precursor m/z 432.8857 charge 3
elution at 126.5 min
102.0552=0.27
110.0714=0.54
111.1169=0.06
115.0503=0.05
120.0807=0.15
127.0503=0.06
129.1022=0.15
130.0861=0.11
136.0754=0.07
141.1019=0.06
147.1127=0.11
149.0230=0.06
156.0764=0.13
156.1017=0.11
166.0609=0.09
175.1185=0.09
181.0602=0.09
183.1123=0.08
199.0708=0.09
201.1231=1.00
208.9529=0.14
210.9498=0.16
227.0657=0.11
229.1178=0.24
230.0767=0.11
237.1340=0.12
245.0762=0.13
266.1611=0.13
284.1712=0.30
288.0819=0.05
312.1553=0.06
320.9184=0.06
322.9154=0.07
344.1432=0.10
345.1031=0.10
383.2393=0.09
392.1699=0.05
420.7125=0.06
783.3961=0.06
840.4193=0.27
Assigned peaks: 102.0552 is imm E; 110.0714 is imm H; 115.0503 is internal GG; 129.1022 is y1-H2O; 130.0861 is y1-NH3; 147.1127 is y1; 201.1231 is a2; 227.0657 is internal ED-H2O; 229.1178 is b2; 230.0767 is internal GGD; 237.1340 is internal VH; 245.0762 is internal ED; 266.1611 is y2-H2O; 284.1712 is y2; 288.0819 is internal GDD; 344.1432 is b3; 345.1031 is internal GGDD; 383.2393 is y3; 420.7125 is y8^2; 783.3961 is y7; 840.4193 is y8
Putative peptide: VEDIGGDDIVHK
Reliability: 0.99
Chemical formula: C55H89N15O21; Mass error: -0.4 ppm; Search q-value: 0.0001; Neutral mass: 1295.635 Da

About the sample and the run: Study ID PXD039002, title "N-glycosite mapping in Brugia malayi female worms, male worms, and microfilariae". In terms of species, the sample is from Brugia malayi. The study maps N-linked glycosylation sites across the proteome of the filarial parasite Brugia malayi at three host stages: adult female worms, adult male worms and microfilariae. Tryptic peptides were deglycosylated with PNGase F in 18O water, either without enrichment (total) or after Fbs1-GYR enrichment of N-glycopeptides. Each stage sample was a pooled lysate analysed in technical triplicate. Sample details: material: whole worms; time: adult male; treatment: PNGase F deglycosylation in 18O water; extract: total tryptic peptides (no enrichment). Protease: trypsin. Acquisition was done on Q Exactive.